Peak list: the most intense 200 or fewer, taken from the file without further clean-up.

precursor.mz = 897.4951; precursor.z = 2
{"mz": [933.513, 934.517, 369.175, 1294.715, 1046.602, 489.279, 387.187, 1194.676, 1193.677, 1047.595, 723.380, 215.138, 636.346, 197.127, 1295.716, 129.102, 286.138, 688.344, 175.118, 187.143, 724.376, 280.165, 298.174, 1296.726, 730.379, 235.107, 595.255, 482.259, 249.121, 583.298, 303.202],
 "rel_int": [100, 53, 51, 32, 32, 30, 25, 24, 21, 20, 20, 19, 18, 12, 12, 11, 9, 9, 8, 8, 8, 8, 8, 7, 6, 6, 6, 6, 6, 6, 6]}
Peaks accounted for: y3+ +GVK (303.20); y4+ +W (489.28); y5+ +F (636.35); y6+ +S (723.38); y8+ +PL (933.51); y9+ +L (1046.60); y10+ +F (1193.68); y11+ +T (1294.72); b3+ +GDL (286.14); b4+ +T (387.19); y1-H2O+ (129.10); b4-H2O+ (369.18); b5-H2O+ (482.26); b6-H2O+ (583.30); b7-H2O+ (730.38); int LT-CO (187.14); int LT-H2O (197.13); int LT (215.14); int SF (235.11); int TF (249.12); int PLS-H2O (280.17); int PLS (298.17); int PLSFWG (688.34); y8+ iso1 (934.52); y10+ iso1 (1194.68); y11+ iso1 (1295.72); y11+ iso2 (1296.73)
Interpretation: GDLTLTFLPLSFWGVK
Certainty: 99%
Modified residues: none | Elemental formula: C88H132N18O22 | Error: -0.4 ppm | Bond coverage: 10 of 15 | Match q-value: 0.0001 | Neutral mass: 1792.976 Da

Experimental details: Protease used: trypsin.